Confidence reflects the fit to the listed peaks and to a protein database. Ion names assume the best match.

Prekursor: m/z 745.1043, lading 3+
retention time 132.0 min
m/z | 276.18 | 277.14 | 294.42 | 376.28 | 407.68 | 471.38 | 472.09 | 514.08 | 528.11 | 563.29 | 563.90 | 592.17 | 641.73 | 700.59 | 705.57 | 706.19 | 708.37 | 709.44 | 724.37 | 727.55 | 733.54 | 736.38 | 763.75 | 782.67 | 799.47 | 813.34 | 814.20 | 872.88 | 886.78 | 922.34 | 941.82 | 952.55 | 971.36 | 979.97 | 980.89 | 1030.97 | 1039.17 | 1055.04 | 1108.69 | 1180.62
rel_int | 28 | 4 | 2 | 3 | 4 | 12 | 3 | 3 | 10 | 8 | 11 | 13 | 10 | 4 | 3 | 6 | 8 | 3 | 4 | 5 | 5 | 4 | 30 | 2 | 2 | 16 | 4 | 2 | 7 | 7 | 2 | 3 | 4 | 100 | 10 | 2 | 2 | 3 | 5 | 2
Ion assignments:
276.18 y2 +TR
708.37 y6
952.55 y8 +ED
294.42 b1(2+) +[+229.1629]-K[+229.1629]
700.59 b2 +L
941.82 b4 +LQ
471.38 b4(2+)
528.11 b5(2+) +L
641.73 b8(2+) +AGV
706.19 b9(2+) +E
763.75 b10(2+) +D
813.34 b11(2+) +V
886.78 b12(2+) +F
922.34 b13(2+) +A
979.97 b14(2+) +N[+0.9840]
592.17 b7(2+) or y5-NH3
709.44 y6 isotope
Sequence: [+229.1629]-K[+229.1629]LLQLAGVEDVFAN[+0.9840]TR
Conf.: 0.98
Not ruled out: none
Molecular formula: C95[13C]8H171N23[15N]2O29; Calculated mass: 2232.2884 Da; Precursor error: +1.2 ppm; Intensity explained: 73%; Protein match: Small ribosomal subunit protein uS5 (PAPYR_3438, A0ABQ9YN29); Location: 203-218; Taxon: Paratrimastix pyriformis; Precursor neutral mass: 2232.291 Da; Residues the ladder does not order: L3-Q4, A6-V8, T15-R16

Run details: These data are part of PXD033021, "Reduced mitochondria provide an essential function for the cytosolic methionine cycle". The sample originates from Paratrimastix pyriformis. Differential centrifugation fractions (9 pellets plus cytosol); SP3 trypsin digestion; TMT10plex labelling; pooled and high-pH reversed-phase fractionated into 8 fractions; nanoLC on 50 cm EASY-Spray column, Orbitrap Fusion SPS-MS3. Recorded for this sample: material: cells; tmt channels: differential centrifugation subcellular fractions (LOPIT). The peptides come from proteins digested with trypsin. The instrument was Orbitrap Fusion, and the fragmentation method was CID. Fragments were measured at unit resolution, so match them within 0.5 m/z.